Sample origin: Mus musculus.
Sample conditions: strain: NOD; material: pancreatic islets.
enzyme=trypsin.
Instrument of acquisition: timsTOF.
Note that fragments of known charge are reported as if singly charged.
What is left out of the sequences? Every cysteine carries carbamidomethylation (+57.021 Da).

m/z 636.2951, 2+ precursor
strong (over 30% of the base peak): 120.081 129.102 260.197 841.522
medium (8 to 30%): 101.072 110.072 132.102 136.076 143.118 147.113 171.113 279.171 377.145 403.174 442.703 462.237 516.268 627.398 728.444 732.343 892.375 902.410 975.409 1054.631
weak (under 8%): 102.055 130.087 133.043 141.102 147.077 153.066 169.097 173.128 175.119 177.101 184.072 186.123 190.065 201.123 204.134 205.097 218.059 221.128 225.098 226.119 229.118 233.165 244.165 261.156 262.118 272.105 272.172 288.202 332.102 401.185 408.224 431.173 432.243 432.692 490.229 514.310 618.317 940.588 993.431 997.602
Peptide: AVAHHTDCTFI - confident
Mods: only the fixed ones; Elemental formula: C55H82N16O17S; Theoretical neutral mass: 1270.5765 Da; Explained intensity: 40%; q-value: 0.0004; Source protein: 26S proteasome regulatory subunit 8 (Psmc5, P62196); Organism: Mus musculus; Observed mass: 1270.576 Da; Order not fixed by the main ion series: A1-V2, A3-H5, T6-D7
Annotated peaks: immonium H (110.072), immonium F (120.081), y1 (132.102), immonium C(cam) (133.043), a2 (143.118), b2 (171.113), y2 (279.171), b5 (516.268), b7 (732.343), b8 (892.375), b9-H2O (975.409), b9 (993.431)